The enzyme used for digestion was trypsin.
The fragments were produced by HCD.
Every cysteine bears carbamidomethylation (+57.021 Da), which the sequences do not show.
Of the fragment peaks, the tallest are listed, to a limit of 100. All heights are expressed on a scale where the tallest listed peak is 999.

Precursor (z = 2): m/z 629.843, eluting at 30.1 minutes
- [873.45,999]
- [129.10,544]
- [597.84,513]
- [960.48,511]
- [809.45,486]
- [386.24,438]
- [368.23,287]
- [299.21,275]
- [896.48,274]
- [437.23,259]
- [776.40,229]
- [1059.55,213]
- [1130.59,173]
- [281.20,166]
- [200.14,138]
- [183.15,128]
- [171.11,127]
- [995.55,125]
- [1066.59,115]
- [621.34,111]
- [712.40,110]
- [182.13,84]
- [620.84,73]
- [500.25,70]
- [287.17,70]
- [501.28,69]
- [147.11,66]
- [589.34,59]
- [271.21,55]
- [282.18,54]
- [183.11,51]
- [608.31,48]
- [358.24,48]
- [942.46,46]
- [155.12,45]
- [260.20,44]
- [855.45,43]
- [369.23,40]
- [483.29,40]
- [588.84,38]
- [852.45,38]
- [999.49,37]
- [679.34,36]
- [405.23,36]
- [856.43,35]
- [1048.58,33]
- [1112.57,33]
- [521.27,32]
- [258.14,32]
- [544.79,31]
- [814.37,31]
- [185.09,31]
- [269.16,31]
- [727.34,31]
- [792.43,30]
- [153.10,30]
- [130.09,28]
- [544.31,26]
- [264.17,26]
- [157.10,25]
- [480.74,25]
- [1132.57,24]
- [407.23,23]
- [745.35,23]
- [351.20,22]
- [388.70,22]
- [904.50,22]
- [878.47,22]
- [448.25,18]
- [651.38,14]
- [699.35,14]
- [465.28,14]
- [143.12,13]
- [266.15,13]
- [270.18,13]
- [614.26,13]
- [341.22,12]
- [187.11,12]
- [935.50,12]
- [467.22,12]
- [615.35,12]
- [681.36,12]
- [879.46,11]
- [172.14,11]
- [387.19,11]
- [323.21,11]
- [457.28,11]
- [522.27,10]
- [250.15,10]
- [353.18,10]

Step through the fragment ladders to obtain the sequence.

Precursor: m/z 629.843; charge: 2+; neutral mass: 1257.671 Da.

y ions in order from the C-terminus, measured from water plus a proton (19.018):
y1 147.11: +128.09 = K
y2 260.20: +113.09 = L/I
y3 407.23: +147.03 = M(+15.99)
y4 521.27: +114.04 = N
y5 608.31: +87.04 = S
y6 679.34: +71.03 = A
y7 776.40: +97.06 = P
y8 873.45: +97.05 = P
y9 960.48: +87.03 = S
y10 1059.55: +99.07 = V
y11 1130.59: +71.04 = A
Step from the last y ion to MH+: 128.09 = K

b ions, from the N-terminus, starting at a proton (1.007):
b2 200.14: +199.13 = possibly A + K
b3 299.21: +99.07 = V
b4 386.24: +87.03 = S
b5 483.29: +97.05 = P
b7 651.38: +168.09 = possibly A + P
b9 852.45: +201.07 = possibly N + S
b10 999.49: +147.04 = M(+15.99)
b11 1112.57: +113.08 = L/I
End of the b ladder to MH+ - H2O: 128.10 = K

KAVSPPASNM[+15.9949]LK matches; calculated mass 1257.675 Da. The steps do not tell L from I, so the letters chosen there are not shown by the ladders.

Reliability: 99%
Fragment annotation: 147.11 -> y1, 260.20 -> y2, 407.23 -> y3, 521.27 -> y4, 608.31 -> y5, 679.34 -> y6, 776.40 -> y7, 388.70 -> y7++, 873.45 -> y8, 437.23 -> y8++, 960.48 -> y9, 480.74 -> y9++, 1059.55 -> y10, 1130.59 -> y11, 200.14 -> b2, 299.21 -> b3, 386.24 -> b4, 483.29 -> b5, 651.38 -> b7, 852.45 -> b9, 999.49 -> b10, 500.25 -> b10++, 1112.57 -> b11, 129.10 -> y1-H2O, 130.09 -> y1-NH3, 457.28 -> y4-CH4SO, 544.31 -> y5-CH4SO, 615.35 -> y6-CH4SO, 712.40 -> y7-CH4SO, 809.45 -> y8-CH4SO, 856.43 -> y8-NH3, 405.23 -> y8-CH4SO++, 896.48 -> y9-CH4SO, 942.46 -> y9-H2O, 995.55 -> y10-CH4SO, 1066.59 -> y11-CH4SO, 182.13 -> b2-H2O, 183.11 -> b2-NH3, 281.20 -> b3-H2O, 368.23 -> b4-H2O, 465.28 -> b5-H2O, 935.50 -> b10-CH4SO, 1048.58 -> b11-CH4SO, 172.14 -> a2, 271.21 -> a3, 358.24 -> a4, 597.84 -> prec-CH4SO++, 620.84 -> prec-H2O++, 621.34 -> prec-NH3++, 143.12 -> AV-CO internal, 157.10 -> SP-CO internal, 171.11 -> AV internal, 185.09 -> SP internal, 187.11 -> VS internal, 258.14 -> AVS internal, 266.15 -> PPA internal, 353.18 -> SPPA internal, 467.22 -> PPASN internal, 614.26 -> PPASNM[+15.9949] internal